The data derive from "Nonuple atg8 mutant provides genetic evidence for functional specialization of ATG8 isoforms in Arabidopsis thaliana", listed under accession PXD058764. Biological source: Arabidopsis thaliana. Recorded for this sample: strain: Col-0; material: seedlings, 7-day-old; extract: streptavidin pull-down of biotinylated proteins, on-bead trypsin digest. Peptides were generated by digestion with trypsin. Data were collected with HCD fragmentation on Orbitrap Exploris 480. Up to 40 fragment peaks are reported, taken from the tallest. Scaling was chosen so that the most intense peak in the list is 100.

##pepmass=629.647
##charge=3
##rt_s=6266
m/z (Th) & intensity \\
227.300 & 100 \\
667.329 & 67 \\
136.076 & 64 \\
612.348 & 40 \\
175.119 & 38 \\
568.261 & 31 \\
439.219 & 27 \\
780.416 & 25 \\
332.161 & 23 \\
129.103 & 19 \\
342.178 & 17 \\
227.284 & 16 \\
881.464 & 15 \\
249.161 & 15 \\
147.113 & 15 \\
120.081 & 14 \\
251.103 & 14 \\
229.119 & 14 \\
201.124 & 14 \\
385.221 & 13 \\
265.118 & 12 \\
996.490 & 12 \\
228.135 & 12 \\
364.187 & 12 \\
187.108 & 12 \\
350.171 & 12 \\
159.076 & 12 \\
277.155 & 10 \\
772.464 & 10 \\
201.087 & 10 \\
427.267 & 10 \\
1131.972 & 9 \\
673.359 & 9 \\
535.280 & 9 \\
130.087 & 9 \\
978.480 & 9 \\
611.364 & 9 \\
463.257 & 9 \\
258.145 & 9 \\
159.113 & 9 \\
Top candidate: VSYLLDAEDTIVEYEK (0.99)
Modifications: none | Theoretical neutral mass: 1885.9197 Da | Bond coverage: 10 of 15 | Order taken from the database: V1-S2, L5-E8, Y14-E15
What each peak is:
* 129.103 = y1-H2O
* 130.087 = y1-NH3
* 136.076 = imm(Y)
* 147.113 = y1
* 159.113 = a2
* 187.108 = b2
* 201.087 = int. AE
* 201.124 = int. LD-CO
* 229.119 = int. LD
* 249.161 = int. YL-CO
* 251.103 = int. SY
* 258.145 = y2-H2O
* 277.155 = int. YL
* 332.161 = b3-H2O
* 350.171 = b3
* 364.187 = int. SYL
* 439.219 = y3
* 463.257 = b4
* 568.261 = y4
* 667.329 = y5
* 673.359 = b6-H2O
* 780.416 = y6
* 881.464 = y7
* 978.480 = y8-H2O
* 996.490 = y8